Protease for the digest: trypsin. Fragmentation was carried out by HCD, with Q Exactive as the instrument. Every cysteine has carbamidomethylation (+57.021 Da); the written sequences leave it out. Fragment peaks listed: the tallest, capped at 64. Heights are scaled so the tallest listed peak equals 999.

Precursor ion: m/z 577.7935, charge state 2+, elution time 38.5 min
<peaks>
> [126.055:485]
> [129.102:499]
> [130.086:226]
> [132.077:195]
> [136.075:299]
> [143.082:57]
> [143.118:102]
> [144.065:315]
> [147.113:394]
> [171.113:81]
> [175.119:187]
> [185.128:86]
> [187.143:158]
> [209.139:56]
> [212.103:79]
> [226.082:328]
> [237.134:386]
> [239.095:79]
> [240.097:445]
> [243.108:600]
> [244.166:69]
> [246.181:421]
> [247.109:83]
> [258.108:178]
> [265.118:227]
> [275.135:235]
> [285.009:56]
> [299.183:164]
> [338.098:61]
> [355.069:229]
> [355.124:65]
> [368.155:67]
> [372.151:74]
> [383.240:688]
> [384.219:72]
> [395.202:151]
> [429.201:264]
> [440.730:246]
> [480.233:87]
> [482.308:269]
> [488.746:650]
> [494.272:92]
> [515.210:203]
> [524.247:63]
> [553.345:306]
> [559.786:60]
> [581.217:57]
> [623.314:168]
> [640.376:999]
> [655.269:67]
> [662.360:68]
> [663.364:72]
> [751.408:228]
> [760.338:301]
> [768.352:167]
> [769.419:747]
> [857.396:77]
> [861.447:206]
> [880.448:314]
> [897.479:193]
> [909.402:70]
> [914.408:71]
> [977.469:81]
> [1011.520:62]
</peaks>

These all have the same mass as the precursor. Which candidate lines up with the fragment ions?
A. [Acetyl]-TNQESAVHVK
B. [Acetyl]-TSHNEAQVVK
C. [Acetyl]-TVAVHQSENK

Which one? A, [Acetyl]-TNQESAVHVK. Matched b and y ions per candidate: 13 for A, 6 for B and 3 for C.

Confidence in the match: 99%
Peak annotations:
129.102	y1-H2O
130.086	y1-NH3
143.118	internal AV-CO
144.065	b1
147.113	y1
171.113	internal AV
209.139	internal VH-CO
237.134	internal VH
240.097	b2-H2O
243.108	internal NQ
246.181	y2
258.108	b2
368.155	b3-H2O
372.151	internal NQE
383.240	y3
395.202	internal SAVH
440.730	y8-NH3++
482.308	y4
515.210	b4
553.345	y5
640.376	y6
655.269	b6-H2O
751.408	y7-H2O
769.419	y7
880.448	y8-NH3
897.479	y8
909.402	b8
1011.520	y9